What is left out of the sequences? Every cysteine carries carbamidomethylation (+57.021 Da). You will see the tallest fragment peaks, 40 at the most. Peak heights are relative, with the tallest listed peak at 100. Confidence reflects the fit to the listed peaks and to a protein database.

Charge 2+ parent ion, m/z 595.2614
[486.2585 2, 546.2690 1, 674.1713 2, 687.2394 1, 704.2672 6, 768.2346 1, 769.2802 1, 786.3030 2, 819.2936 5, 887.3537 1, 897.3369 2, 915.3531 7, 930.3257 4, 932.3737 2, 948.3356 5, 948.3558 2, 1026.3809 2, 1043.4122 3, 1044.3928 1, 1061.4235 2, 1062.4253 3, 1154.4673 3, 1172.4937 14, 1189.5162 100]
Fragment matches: 704.2672 (y(5)); 819.2936 (y(6) +D); 948.3356 (y(7) +E); 1061.4235 (y(8) +L); 486.2585 (b(4)); 786.3030 (b(6) +Y[Phospho]G); 915.3531 (b(7) +E); 1043.4122 (b(8) +Q); 687.2394 (y(5)-NH3); 930.3257 (y(7)-H2O); 1044.3928 (y(8)-NH3); 769.2802 (b(6)-NH3); 897.3369 (b(7)-H2O); 1026.3809 (b(8)-NH3); 887.3537 (a(7)); 546.2690 (precursor-H3PO4²⁺); 1189.5162 (precursor); 1062.4253 (y(8) isotope)
Possible identities: {"KLEDY[Phospho]GEQK": "near certain, 99%"}
Modifications: phosphorylation on Y5 | Monoisotopic mass: 1188.5064 Da | Intensity explained: 86% | Bond coverage: 7 of 8 | Measured neutral mass: 1188.508 Da | Order not fixed by the main ion series: Y5-G6

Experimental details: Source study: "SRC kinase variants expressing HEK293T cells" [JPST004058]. Organism: Homo sapiens. Sample details: strain: HEK293T; material: cell lysate; extract: TiO2 phosphopeptide enrichment. Protein cleavage by trypsin.